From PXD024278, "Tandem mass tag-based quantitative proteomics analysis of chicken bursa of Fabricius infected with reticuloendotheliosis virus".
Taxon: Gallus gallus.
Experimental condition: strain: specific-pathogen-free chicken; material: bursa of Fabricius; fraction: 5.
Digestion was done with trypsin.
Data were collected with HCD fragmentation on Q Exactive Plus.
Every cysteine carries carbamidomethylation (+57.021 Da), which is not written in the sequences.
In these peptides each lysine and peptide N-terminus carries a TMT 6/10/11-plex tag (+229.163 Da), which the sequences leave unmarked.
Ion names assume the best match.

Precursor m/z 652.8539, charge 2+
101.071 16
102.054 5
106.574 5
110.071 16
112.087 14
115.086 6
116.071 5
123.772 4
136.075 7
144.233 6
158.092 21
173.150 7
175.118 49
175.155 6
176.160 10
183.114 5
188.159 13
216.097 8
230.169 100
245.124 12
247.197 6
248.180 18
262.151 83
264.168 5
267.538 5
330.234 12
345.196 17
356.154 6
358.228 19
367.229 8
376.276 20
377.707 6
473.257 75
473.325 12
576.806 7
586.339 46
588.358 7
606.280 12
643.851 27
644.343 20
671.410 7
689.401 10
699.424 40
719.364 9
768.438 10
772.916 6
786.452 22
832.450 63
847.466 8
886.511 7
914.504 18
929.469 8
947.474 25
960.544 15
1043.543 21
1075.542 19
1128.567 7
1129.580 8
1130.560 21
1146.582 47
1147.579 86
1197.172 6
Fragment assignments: 101.071 Q immonium, 102.054 E immonium, 112.087 R-NH3 immonium, 158.092 y1-NH3, 175.118 y1, 216.097 int(SQ), 230.169 whole tag, 245.124 y2-NH3, 262.151 y2, 330.234 a1, 358.228 b1, 473.257 b2, 586.339 b3, 606.280 y5, 643.851 parent-H2O^2, 644.343 parent-NH3^2, 699.424 b4, 719.364 y6, 768.438 b5-H2O, 786.452 b5, 832.450 y7, 886.511 a6, 914.504 b6, 929.469 y8-H2O, 947.474 y8, 1043.543 b7
Ranked matches:
1. QDLLSQESR: 99%
Modifications: only the fixed ones
Elemental formula: C51[13C]4H94N15[15N]O20
Error: -0.2 ppm
Share of listed intensity explained: 62%
Protein: Nuclear receptor corepressor 1 (NCOR1, A0A8V1AKD2)